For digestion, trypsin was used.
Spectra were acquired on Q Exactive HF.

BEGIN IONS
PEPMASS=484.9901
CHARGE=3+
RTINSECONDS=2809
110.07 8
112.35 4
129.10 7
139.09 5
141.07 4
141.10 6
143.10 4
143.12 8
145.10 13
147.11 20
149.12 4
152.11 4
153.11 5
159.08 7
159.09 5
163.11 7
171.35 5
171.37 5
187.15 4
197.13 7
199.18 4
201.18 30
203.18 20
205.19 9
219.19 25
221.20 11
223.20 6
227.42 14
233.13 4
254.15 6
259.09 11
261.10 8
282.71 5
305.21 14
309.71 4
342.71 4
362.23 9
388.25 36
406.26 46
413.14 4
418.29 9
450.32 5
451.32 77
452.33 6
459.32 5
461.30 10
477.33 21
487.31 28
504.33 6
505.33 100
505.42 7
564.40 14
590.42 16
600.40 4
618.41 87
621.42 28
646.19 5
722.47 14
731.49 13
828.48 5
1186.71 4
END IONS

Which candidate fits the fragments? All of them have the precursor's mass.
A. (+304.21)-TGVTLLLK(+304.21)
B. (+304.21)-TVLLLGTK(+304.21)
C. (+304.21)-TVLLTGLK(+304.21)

Option: C; peptide: (+304.21)-TVLLTGLK(+304.21).

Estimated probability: 99%
Matched peaks:
b2 505.33
b3 618.41
y1 451.32
b1 406.26
y3 621.42
b2-H2O 487.31
a2 477.33
a3 590.42
intact tag 305.21
y4 722.47
y2 564.40
b4 731.49
TG internal 159.08
y2 2+ 282.71
TG-H2O internal 141.07
b3-H2O 600.40